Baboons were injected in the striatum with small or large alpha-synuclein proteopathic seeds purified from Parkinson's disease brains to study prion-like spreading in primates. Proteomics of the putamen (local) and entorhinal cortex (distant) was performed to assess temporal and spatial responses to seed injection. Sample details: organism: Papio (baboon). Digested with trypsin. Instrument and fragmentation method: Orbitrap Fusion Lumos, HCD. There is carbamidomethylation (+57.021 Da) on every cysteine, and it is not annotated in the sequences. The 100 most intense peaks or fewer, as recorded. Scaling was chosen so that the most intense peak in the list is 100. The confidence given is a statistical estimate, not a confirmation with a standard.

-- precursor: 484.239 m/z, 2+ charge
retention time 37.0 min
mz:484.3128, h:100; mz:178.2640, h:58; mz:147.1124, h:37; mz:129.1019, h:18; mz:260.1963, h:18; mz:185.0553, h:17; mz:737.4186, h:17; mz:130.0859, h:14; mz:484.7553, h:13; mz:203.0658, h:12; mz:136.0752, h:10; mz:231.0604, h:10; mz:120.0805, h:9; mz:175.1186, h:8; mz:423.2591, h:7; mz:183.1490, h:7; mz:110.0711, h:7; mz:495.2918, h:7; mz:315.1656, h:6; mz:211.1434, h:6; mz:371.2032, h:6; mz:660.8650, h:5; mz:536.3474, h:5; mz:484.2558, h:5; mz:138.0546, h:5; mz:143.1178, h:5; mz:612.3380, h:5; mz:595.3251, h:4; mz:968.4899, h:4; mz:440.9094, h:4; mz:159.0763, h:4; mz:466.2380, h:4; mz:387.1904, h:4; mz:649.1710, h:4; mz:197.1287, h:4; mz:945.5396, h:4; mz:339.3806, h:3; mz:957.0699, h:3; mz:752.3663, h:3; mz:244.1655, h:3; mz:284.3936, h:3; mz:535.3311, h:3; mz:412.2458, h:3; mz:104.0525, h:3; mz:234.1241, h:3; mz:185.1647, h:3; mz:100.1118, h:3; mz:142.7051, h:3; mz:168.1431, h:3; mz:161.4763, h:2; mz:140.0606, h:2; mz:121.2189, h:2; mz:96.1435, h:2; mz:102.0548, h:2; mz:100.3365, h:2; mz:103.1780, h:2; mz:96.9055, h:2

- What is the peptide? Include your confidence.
  * DDSNLYIK, 99%

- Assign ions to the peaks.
  147.1124 [y(1) +K], 260.1963 [y(2) +I], 423.2591 [y(3) +Y], 536.3474 [y(4) +L], 737.4186 [y(6) +SN], 231.0604 [b(2) +DD], 129.1019 [y(1)-H2O], 130.0859 [y(1)-NH3], 203.0658 [a(2)], 315.1656 [int(SNL)], 136.0752 [imm(Y)]

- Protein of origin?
  C-1-tetrahydrofolate synthase, cytoplasmic (A0A8I5NUH9, Papio anubis), residues 49 to 56 (other genes whose proteins hold it: 3).

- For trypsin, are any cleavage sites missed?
  Count: 0.